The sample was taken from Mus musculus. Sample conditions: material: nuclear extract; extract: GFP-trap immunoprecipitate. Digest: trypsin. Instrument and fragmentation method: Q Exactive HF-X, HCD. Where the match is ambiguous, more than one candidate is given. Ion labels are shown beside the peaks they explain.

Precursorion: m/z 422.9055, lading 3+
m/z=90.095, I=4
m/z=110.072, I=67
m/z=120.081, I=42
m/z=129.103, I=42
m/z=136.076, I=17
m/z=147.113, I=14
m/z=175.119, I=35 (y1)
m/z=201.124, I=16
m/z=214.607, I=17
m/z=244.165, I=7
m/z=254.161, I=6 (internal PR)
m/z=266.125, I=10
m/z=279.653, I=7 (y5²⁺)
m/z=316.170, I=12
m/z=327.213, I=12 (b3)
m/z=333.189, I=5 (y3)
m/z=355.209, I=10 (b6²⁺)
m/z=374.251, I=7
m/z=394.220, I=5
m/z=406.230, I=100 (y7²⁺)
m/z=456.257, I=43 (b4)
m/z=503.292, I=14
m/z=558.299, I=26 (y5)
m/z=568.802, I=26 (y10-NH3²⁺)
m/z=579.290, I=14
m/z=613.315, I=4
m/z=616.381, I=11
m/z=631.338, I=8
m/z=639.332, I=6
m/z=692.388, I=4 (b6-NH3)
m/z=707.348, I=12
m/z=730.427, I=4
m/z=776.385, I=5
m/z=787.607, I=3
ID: LGREPRPQASR (high)
Theoretical neutral mass: 1265.6953 Da
Intensity explained: 45%
Bonds covered: 5 of 10
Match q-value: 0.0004
Organism: Mus musculus
Observed mass: 1265.695 Da
Stretches of unproven order: L1-R3, P5-R6, P7-Q8, A9-S10